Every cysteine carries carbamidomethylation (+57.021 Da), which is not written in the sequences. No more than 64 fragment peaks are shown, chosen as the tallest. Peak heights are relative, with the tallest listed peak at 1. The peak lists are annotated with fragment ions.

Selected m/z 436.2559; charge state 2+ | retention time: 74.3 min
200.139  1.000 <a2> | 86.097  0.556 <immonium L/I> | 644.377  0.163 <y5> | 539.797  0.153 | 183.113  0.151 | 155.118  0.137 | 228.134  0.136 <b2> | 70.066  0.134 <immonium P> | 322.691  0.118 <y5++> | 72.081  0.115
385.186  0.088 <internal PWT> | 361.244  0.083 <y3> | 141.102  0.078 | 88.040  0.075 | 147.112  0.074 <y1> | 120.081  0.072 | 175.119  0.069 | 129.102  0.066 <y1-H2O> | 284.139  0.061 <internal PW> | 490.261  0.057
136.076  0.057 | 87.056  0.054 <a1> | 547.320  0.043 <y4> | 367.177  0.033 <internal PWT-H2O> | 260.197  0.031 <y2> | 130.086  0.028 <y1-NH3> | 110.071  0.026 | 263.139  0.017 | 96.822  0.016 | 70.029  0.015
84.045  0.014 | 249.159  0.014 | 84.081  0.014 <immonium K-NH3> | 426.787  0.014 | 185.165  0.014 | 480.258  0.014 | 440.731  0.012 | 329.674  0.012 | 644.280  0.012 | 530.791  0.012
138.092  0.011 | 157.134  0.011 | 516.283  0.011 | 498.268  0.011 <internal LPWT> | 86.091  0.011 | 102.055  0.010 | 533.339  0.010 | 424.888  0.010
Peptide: NLPWTLK
Confidence in the match: 0.99
Other candidates: none close
Calculated monoisotopic mass: 870.4963 Da
Matched intensity: 69%
Bonds covered: 5 of 6
Source protein: Putative glucose-6-phosphate 1-epimerase (yeaD, P39173)
Location: 100-106
Species: Escherichia coli
Neutral mass: 870.497 Da

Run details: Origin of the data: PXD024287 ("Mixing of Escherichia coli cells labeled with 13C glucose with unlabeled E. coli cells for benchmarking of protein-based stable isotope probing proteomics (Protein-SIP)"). Sample: Escherichia coli. Digest: trypsin. Note that the data were acquired on Q Exactive Plus with HCD fragmentation.